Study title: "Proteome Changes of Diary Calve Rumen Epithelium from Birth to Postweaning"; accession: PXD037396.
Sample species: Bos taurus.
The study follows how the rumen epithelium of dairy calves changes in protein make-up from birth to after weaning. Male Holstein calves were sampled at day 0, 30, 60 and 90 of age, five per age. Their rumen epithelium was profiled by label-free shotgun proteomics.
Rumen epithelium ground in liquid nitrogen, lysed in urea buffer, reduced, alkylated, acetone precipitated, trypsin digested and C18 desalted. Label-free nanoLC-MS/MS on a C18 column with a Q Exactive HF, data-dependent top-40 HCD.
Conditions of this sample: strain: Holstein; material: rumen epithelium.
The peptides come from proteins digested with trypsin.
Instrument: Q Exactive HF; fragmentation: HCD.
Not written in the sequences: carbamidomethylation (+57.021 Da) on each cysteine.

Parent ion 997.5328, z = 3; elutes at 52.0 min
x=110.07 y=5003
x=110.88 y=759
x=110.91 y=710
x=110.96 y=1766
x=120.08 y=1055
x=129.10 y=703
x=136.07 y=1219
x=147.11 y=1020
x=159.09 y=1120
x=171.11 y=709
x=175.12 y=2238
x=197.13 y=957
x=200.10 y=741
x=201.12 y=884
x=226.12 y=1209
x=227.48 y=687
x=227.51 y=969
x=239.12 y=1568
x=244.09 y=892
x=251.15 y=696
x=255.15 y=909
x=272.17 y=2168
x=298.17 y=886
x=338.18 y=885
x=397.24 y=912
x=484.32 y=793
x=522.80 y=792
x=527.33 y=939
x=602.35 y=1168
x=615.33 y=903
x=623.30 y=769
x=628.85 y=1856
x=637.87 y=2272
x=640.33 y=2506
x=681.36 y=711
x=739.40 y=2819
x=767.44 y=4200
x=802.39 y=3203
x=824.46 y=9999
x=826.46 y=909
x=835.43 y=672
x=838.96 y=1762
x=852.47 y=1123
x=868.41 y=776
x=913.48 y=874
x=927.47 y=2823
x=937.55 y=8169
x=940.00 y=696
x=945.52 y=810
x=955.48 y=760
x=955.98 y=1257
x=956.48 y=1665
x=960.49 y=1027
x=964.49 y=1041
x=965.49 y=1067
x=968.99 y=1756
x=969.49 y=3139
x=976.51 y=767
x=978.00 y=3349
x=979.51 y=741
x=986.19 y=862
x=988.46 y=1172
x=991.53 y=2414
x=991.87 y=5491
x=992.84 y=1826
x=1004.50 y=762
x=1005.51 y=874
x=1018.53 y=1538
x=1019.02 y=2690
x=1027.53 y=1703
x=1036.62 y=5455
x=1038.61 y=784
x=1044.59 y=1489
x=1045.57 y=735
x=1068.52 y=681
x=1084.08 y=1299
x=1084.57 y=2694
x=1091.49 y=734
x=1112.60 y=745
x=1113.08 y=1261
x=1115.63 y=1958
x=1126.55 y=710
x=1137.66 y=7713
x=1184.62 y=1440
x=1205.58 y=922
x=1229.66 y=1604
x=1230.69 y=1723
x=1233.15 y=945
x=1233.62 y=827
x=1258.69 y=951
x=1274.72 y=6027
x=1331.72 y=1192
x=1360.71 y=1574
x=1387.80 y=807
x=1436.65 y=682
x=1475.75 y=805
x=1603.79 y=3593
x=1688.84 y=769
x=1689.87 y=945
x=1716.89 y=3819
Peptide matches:
1. LGTVRPSSFVANMNEIHTVLGPGEVLPR (99%)
Mods: none | Chemical formula: C132H216N38O39S | Error: -1.4 ppm | Cleavages seen: 17 of 27 | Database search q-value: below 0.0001 | From protein: Tubulointerstitial nephritis antigen like 1 (TINAGL1, E1B9H1) | Species: Bos taurus | Neutral mass: 2989.577 Da
Marked peaks:
* 110.07 = imm(H)
* 120.08 = imm(F)
* 171.11 = b2
* 175.12 = y1
* 201.12 = internal TV
* 239.12 = internal HT
* 244.09 = internal NE
* 251.15 = internal IH
* 255.15 = y2-NH3
* 272.17 = y2
* 338.18 = internal HTV
* 484.32 = y4
* 522.80 = b10++
* 527.33 = b5
* 615.33 = b12++
* 628.85 = y12-H2O++
* 637.87 = y12++
* 767.44 = y7
* 802.39 = b15++
* 824.46 = y8
* 927.47 = b17++
* 937.55 = y9
* 945.52 = b9
* 965.49 = y18-NH3++
* 968.99 = b18-H2O++
* 969.49 = b18-NH3++
* 978.00 = b18++
* 991.53 = precursor-H2O+++
* 991.87 = precursor-NH3+++
* 1018.53 = b19-H2O++
* 1019.02 = b19-NH3++
* 1027.53 = b19++
* 1036.62 = y10
* 1044.59 = b10
* 1084.08 = b20++
* 1084.57 = b20++ 13C
* 1112.60 = b21++
* 1115.63 = b11
* 1137.66 = y11
* 1229.66 = b12
* 1274.72 = y12
* 1360.71 = b13
* 1387.80 = y13
* 1603.79 = b15
* 1716.89 = b16